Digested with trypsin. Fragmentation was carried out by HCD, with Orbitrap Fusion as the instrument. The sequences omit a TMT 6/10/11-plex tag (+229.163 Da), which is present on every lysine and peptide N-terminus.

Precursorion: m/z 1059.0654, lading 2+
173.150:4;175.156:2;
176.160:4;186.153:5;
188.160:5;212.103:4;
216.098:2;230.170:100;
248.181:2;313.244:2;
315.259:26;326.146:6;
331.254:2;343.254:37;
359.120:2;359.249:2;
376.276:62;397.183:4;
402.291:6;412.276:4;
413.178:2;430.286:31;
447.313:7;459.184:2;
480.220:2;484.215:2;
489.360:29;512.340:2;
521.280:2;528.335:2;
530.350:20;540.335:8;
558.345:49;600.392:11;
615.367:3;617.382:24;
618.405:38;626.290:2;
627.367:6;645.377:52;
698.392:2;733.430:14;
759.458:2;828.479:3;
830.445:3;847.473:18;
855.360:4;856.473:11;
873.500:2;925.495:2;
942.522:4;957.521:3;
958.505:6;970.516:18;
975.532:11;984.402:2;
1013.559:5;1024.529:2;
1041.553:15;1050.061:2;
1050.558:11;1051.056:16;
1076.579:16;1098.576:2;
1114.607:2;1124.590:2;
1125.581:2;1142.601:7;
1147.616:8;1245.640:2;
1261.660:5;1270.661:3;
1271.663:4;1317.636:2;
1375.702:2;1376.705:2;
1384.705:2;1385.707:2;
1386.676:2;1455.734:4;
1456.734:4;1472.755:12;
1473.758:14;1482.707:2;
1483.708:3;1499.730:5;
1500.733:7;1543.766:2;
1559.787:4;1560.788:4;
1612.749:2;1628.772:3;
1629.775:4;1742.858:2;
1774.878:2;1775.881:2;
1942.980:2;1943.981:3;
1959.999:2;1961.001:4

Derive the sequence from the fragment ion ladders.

Precursor record: m/z 1059.0654 | charge 2+ | neutral mass 2116.116 Da.

y series, reading in from the C-terminus, initial value water plus a proton (19.018):
y1 376.276: +357.258 = K(+229.16)
y2 489.360: +113.084 = L/I
y3 618.405: +129.045 = E
y4 733.430: +115.025 = D
y5 847.473: +114.043 = N
y6 975.532: +128.059 = Q
y7 1076.579: +101.047 = T
y8 1147.616: +71.037 = A
y9 1261.660: +114.044 = N
y10 1375.702: +114.042 = N
y11 1472.755: +97.053 = P
y12 1559.787: +87.032 = S
y14 1774.878: +215.091 = a mass that would fit N + T, or Q + S
Last y ion to whole peptide (MH+): 342.25 = L/I with the terminal +229.16

From the N-terminus, the b series, with one proton (1.007) as its origin:
b1 343.254: +342.247 = L/I with the terminal +229.16
b2 430.286: +87.032 = S
b3 558.345: +128.059 = Q
b4 645.377: +87.032 = S
b6 856.473: +211.096 = a mass that would fit N + P
b7 970.516: +114.043 = N
b8 1041.553: +71.037 = A
b9 1142.601: +101.048 = T
b10 1270.661: +128.060 = Q
b11 1384.705: +114.044 = N
b12 1499.730: +115.025 = D
b13 1628.772: +129.042 = E
Step from the final b ion to the whole peptide (MH+ - H2O): 470.34 = a mass that would fit K(+229.16) + L/I

The matching peptide is LSQSPNNATQNDEIK; 2116.117 Da is its calculated mass. The ladders do not distinguish L from I.

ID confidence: 0.99
Assigned peaks: 230.170 whole tag | 376.276 y1+ | 645.377 b4+ | 558.345 b3+ | 618.405 y3+ | 343.254 b1+ | 430.286 b2+ | 489.360 y2+ | 315.259 a1+ | 617.382 a4+ | 530.350 a3+ | 847.473 y5+ | 970.516 b7+ | 1051.056 p-NH3++ M+1 | 1076.579 y7+ | 1041.553 b8+ | 733.430 y4+ | 1473.758 y11+ M+1 | 1472.755 y11+ | 600.392 y3-H2O+ | 975.532 y6+ | 1050.558 p-NH3++ | 856.473 b6+ | 540.335 b3-H2O+ | 1147.616 y8+ | 1500.733 b12+ M+1 | 1142.601 b9+ | 627.367 b4-H2O+ | 326.146 internal-PNN | 402.291 a2+ | 958.505 y6-NH3+ | 1261.660 y9+ | 1013.559 a8+ | 1499.730 b12+ | 1560.788 y12+ M+1 | 212.103 internal-PN | 1629.775 b13+ M+1 | 397.183 internal-PNNA | 1456.734 y11-NH3+ M+1 | 1455.734 y11-NH3+ | 1559.787 y12+ | 412.276 b2-H2O+ | 942.522 a7+ | 1271.663 b10+ M+1 | 830.445 y5-NH3+ | 1628.772 b13+ | 1483.708 b12-NH3+ M+1 | 1270.661 b10+ | 828.479 a6+ | 957.521 y6-H2O+ | 1482.707 b12-NH3+ | 1775.881 y14+ M+1 | 1024.529 b8-NH3+ | 1376.705 y10+ M+1 | 1050.061 p-H2O++ | 1385.707 b11+ M+1 | 216.098 internal-SQ | 1125.581 b9-NH3+ | 459.184 internal-TQND | 1384.705 b11+ | 1375.702 y10+ | 359.249 y1-NH3+ | 359.120 internal-NDE | 1124.590 b9-H2O+ | 413.178 internal-SPNN | 1774.878 y14+ | 626.290 internal-PNNATQ | 1114.607 a9+